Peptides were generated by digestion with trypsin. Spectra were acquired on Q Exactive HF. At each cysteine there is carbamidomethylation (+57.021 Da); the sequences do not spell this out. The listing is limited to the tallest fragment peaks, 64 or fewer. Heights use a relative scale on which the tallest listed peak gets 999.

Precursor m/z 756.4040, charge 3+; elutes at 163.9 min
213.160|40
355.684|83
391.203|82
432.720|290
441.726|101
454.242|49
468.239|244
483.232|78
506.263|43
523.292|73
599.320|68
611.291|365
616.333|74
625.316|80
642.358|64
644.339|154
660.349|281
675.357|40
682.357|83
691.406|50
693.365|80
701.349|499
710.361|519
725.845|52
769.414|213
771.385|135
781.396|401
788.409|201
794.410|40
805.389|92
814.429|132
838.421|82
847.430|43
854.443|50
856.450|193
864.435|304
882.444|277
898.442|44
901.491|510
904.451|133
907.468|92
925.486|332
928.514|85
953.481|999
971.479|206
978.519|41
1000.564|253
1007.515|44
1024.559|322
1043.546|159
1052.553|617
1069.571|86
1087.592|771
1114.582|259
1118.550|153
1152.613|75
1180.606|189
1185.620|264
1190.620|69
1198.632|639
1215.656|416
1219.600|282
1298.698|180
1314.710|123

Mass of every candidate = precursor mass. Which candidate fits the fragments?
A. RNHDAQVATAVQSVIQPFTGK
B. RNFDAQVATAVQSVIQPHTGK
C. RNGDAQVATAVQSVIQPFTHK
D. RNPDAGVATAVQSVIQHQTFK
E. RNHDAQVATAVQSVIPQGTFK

Best fit: D
Matched b and y fragment ions: 0 for A, 1 for B, 1 for C, 19 for D and 0 for E.

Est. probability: 0.99
Peaks accounted for:
m/z 953.481: b10
m/z 1087.592: y9
m/z 1198.632: y10-NH3
m/z 1052.553: b11
m/z 710.361: b7
m/z 901.491: y7
m/z 1215.656: y10
m/z 781.396: b8
m/z 611.291: b6
m/z 925.486: a10
m/z 1024.559: a11
m/z 864.435: b9-H2O
m/z 432.720: b9-H2O++
m/z 660.349: y5
m/z 882.444: b9
m/z 1000.564: y8
m/z 468.239: b10-H2O++
m/z 788.409: y6
m/z 1180.606: b12
m/z 771.385: y6-NH3
m/z 1314.710: y11
m/z 441.726: b9++
m/z 355.684: b7++
m/z 391.203: b8++
m/z 625.316: b13-H2O++
m/z 483.232: b4
m/z 1152.613: a12
m/z 523.292: y4
m/z 599.320: y10-H2O++
m/z 506.263: y4-NH3
m/z 213.160: VI internal